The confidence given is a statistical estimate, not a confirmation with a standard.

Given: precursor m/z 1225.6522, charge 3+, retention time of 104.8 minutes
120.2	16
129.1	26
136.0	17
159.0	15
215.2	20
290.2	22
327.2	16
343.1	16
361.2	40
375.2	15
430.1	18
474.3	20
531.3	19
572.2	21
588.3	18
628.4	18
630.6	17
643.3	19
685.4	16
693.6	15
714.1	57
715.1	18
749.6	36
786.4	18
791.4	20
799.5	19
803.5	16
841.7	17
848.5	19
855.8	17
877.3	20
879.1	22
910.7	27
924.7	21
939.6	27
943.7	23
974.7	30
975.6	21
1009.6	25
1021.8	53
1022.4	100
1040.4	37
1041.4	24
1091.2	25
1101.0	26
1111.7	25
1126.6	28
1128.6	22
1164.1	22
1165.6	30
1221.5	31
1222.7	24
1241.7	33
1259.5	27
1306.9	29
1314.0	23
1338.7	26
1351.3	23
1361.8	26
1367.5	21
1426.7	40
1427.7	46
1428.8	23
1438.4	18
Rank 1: AAFALGGLGSGFASTKEELSALVAPAFAHTSQVLIDK
Reliability: 90%
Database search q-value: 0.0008 | From protein: Multifunctional protein CAD (Cad, B2RQC6) | Residues: 556-592 | Neutral mass: 3673.935 Da
Annotated peaks: 120.2 immonium F | 129.1 y1-H2O | 290.2 b3 | 343.1 b4-H2O | 361.2 b4 | 375.2 y3 | 474.3 b5 | 531.3 b6 | 588.3 b7 | 714.1 y13^2 | 749.6 y14^2 | 974.7 b21-H2O^2 | 1022.4 y9-H2O | 1040.4 y9 or b22^2 | 1101.0 b34^3 | 1111.7 y10 | 1241.7 y11-NH3 | 1314.0 y25^2 | 1426.7 y13

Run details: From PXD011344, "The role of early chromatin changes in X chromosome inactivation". The sample was taken from Mus musculus. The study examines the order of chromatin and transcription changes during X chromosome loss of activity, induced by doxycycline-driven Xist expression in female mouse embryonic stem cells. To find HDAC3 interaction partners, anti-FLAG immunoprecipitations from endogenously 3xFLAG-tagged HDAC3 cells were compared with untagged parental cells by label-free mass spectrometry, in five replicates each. Experimental condition: strain: TX1072 female embryonic stem cell line or derived clone; material: embryonic stem cell nuclear extract; extract: anti-FLAG immunoprecipitation, on-bead digest. Protease used: trypsin. The peptide ions were fragmented by HCD; the mass spectrometer was Orbitrap Fusion. Fragments were measured at unit resolution, so match them within 0.5 m/z.